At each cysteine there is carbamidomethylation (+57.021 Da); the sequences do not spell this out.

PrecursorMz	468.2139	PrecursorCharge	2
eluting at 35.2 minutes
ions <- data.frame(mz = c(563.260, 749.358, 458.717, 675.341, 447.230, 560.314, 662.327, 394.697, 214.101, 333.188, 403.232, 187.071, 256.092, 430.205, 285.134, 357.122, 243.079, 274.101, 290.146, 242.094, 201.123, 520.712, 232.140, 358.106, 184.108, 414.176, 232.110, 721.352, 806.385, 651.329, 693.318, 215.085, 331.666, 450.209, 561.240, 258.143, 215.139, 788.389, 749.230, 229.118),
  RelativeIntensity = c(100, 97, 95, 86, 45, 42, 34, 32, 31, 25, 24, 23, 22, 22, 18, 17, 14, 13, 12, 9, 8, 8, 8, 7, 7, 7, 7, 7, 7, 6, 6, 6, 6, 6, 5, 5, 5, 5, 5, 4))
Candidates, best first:
  QMDLNTGR picked at isotope +1 0.50
  Q[+0.9840]MDLNTGR 0.40
Observed mass: 934.413 Da (M+1 peak)
Fragment matches (top candidate): 232.14 y2; 333.19 y3; 447.23 y4; 560.31 y5; 675.34 y6; 806.39 y7; 430.21 y4-NH3; 242.09 b2-H2O; 243.08 b2-NH3; 357.12 b3-H2O; 358.11 b3-NH3; 232.11 a2; 458.72 p-H2O 2+; 201.12 internal DL-CO; 229.12 internal DL

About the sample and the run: The analysed material came from Homo sapiens. The sample: material: cell lysate tryptic digest; method: 1D RP UHPLC-MS/MS, 360 min gradient. Digestion was done with trypsin. Fragmented using HCD.